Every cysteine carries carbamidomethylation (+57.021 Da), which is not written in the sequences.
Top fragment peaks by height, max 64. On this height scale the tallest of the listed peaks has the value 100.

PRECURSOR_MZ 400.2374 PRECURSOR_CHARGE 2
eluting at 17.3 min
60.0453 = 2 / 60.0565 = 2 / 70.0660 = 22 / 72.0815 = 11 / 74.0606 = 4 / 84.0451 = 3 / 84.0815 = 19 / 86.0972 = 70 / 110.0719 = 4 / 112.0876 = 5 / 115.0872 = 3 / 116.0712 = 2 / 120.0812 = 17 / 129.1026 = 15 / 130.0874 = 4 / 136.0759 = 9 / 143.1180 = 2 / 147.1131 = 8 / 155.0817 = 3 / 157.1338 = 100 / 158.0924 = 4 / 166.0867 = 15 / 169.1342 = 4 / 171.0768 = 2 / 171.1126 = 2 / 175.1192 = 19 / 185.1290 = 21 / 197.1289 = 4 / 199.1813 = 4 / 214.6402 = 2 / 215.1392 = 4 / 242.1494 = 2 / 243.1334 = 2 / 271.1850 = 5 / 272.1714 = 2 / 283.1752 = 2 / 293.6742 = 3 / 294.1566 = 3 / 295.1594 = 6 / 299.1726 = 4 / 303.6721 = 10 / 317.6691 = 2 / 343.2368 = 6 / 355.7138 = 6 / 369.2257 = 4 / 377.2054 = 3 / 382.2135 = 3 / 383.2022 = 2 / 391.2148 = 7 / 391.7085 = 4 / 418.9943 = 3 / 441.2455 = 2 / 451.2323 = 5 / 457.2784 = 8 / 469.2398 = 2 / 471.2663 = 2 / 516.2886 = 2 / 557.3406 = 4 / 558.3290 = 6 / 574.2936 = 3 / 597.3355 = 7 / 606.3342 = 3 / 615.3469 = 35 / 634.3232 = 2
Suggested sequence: ALGTGGPVK
How sure: 99%
Molecular formula: C35H62N10O11 | Monoisotopic mass: 798.4600 Da | Error: +0.4 ppm | Explained intensity: 67% | Protein: Lipid II isoglutaminyl synthase (glutamine-hydrolyzing) subunit MurT (murD, Q0RSZ2) | Residues: 79-87 | Organism: Frankia alni | Observed mass: 798.460 Da | Order taken from the database: A1-L2, P7-V8
Marked peaks: 70.0660 imm. P; 72.0815 imm. V; 74.0606 imm. T; 84.0815 imm. K-NH3; 86.0972 imm. L/I; 129.1026 y1-H2O; 130.0874 y1-NH3; 143.1180 int LG-CO; 147.1131 y1; 155.0817 int GP; 157.1338 a2; 169.1342 int PV-CO; 171.1126 int LG; 185.1290 b2; 197.1289 int PV; 242.1494 b3; 299.1726 y7-H2O++; 343.2368 y3; 355.7138 y8-H2O++; 382.2135 b5-H2O; 457.2784 y5; 558.3290 y6; 597.3355 y7-H2O; 615.3469 y7

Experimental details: Sample organism: Frankia alni ACN14a. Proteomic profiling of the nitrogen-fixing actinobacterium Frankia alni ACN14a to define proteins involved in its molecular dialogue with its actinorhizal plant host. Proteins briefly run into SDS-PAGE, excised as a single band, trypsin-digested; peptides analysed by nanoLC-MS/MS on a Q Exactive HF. The sample was digested using trypsin.